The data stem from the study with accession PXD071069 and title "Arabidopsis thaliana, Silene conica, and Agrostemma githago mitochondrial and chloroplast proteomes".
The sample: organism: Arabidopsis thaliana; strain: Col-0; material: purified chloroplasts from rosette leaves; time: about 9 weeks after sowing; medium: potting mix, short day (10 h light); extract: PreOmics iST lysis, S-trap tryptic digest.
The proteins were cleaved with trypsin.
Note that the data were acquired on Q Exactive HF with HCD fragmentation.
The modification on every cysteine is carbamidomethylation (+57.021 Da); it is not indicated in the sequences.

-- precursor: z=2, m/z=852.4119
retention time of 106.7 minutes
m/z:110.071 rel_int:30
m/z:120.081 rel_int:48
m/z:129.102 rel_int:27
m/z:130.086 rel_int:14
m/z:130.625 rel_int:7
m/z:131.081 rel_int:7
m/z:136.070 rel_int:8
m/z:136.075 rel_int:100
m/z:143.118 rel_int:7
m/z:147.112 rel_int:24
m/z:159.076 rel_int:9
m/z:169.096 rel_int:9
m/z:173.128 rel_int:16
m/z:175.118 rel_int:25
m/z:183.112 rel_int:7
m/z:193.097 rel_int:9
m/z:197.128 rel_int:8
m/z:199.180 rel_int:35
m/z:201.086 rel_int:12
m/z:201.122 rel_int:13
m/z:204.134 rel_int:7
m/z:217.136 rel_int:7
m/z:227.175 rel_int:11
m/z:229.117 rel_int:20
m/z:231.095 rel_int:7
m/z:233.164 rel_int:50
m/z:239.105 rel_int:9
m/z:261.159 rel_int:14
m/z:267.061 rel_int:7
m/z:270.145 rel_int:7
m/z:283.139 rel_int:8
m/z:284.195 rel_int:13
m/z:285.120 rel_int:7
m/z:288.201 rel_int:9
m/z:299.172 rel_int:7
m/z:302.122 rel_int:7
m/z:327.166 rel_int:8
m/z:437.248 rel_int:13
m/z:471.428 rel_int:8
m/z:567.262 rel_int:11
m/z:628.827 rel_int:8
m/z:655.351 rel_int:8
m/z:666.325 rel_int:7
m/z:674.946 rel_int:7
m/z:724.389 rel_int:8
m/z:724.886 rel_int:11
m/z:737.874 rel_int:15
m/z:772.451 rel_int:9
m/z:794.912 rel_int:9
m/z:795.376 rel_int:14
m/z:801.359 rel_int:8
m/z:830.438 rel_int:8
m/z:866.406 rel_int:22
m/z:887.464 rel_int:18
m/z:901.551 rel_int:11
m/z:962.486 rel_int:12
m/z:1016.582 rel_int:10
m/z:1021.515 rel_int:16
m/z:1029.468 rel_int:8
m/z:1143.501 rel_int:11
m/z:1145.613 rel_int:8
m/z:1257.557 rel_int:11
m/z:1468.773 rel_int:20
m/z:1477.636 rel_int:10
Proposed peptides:
1. LLGYNNYAEVSMAMK, 99%
Calculated monoisotopic mass: 1702.8059 Da; Precursor error: +2.0 ppm; Intensity explained: 35%; Observed mass: 1702.809 Da; Residues whose order the peaks leave open: S11-M14
Fragment assignments: y1-H2O 129.102, y1-NH3 130.086, imm Y 136.075, y1 147.112, a2 199.180, b2 227.175, b3 284.195, y5 567.262, y6 666.325, y7 795.376, y8 866.406, y9 1029.468, y10 1143.501, y11 1257.557, y13 1477.636